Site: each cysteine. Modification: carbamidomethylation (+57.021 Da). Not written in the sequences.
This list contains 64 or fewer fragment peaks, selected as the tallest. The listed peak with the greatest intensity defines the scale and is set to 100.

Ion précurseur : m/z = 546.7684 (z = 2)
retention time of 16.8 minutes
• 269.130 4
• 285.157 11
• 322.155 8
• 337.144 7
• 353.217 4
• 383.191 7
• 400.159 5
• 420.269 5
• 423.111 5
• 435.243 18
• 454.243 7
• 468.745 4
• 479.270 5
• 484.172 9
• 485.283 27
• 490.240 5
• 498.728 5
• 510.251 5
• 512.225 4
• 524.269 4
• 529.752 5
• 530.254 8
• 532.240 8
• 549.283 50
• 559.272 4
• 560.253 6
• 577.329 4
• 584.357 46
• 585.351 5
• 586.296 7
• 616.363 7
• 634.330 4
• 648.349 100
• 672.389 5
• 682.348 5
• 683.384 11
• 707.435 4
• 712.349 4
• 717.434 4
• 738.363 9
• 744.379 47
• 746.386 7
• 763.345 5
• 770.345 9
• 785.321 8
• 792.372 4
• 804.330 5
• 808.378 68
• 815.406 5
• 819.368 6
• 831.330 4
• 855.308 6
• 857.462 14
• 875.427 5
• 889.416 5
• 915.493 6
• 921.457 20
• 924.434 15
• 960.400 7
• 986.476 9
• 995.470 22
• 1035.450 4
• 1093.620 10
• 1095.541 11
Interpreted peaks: y5 648.349 | y6 808.378 | y4 549.283 | y6-CH4SO 744.379 | y5-CH4SO 584.357 | y4-CH4SO 485.283 | y7 921.457 | y3 435.243 | y7-CH4SO 857.462 | b3 285.157 | y2 322.155
Matches:
  GNLCVNLM[Oxidation]R (0.99)
Protein's organism: Homo sapiens
Precursor neutral mass: 1091.522 Da
Order not shown by the fragments: G1-N2, M8-R9

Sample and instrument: The sample comes from Homo sapiens. Proteins were digested with trypsin. The mass spectrometer was maXis.